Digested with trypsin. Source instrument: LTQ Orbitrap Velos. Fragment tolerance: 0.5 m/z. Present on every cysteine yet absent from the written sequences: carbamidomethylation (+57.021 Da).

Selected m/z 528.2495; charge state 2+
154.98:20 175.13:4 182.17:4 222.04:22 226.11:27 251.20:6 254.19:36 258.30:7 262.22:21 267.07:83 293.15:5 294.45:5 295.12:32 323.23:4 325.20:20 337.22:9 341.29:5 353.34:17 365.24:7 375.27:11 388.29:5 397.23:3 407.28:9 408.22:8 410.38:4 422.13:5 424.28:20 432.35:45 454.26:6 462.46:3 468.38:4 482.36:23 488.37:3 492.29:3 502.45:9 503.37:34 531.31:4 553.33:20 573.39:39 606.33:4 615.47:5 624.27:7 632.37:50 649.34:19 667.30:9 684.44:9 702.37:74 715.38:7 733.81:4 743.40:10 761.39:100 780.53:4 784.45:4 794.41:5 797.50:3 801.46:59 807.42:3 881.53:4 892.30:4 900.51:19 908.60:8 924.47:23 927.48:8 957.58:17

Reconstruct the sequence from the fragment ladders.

The precursor is at m/z 528.2495, its charge is 2+, and its neutral mass is 1054.484 Da.

Starting from water plus a proton (19.018), the y series reads from the C-terminus:
y1 175.13: +156.11 = R
y2 262.22: +87.09 = S
y3 375.27: +113.05 = L/I
y4 432.35: +57.08 = G
y5 503.37: +71.02 = A
y6 632.37: +129.00 = E
y7 761.39: +129.02 = E
y8 924.47: +163.08 = Y
Last y ion to MH+: 131.02 = M

The b-ion series, read from the N-terminus, with a start of 1.007 (one proton):
b2 295.12: +294.11 = maybe F + F, or F + M(+15.99), or M + Y, or M(+15.99) + M(+15.99); order not shown
b3 424.28: +129.16 = E
b4 553.33: +129.05 = E
b5 624.27: +70.94 = A
b7 794.41: +170.14 = maybe A + V, or G + L/I; order not shown
b8 881.53: +87.12 = S
Difference between MH+ less water and the last b ion: 155.95 = R

With a calculated mass of 1054.475 Da, MYEEAGISR is the matched peptide. The mass differences alone cannot distinguish L from I.

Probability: 0.99
Labelled peaks:
761.39 → y7
267.07 → a2
632.37 → y6
432.35 → y4
503.37 → y5
295.12 → b2
924.47 → y8
262.22 → y2
424.28 → b3
553.33 → b4
375.27 → y3
743.40 → y7-H2O
624.27 → b5
794.41 → b7
606.33 → b5-H2O
175.13 → y1
881.53 → b8